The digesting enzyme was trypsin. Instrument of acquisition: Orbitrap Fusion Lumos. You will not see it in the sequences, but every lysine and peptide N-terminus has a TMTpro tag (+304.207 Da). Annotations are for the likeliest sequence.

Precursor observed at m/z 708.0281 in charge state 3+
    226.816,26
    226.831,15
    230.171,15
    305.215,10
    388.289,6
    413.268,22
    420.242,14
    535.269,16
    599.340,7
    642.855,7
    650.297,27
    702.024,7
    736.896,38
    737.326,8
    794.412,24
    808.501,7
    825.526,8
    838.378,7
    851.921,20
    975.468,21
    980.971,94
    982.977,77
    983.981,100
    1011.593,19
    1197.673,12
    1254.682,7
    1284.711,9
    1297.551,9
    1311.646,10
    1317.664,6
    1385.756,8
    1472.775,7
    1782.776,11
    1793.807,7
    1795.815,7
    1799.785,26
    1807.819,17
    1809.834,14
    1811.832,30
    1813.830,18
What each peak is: 825.526: y4, 413.268: y4++, 1011.593: y6 +GE, 1197.673: y7 +W, 599.340: y7++, 1284.711: y8 +S, 642.855: y8++, 1385.756: y9 +T, 1472.775: y10 +S, 736.896: y10++, 794.412: y11++ +D, 851.921: y12++ +D, 420.242: b1 +D, 535.269: b2 +D, 650.297: b3 +D, 737.326: b4 +S, 838.378: b5 +T, 1297.551: b9, 808.501: y4-NH3, 702.024: parent-H2O+++, 305.215: tag ion
Shortlist:
  DDDSTSWGEAFKR (confidence 99%)
Mods: only the fixed ones
Elemental formula: C80[13C]14H142N20[15N]4O31
Calculated monoisotopic mass: 2121.0624 Da
Precursor mass error: +0.0 ppm
Explained intensity: 36%
Bond coverage: 8 of 12
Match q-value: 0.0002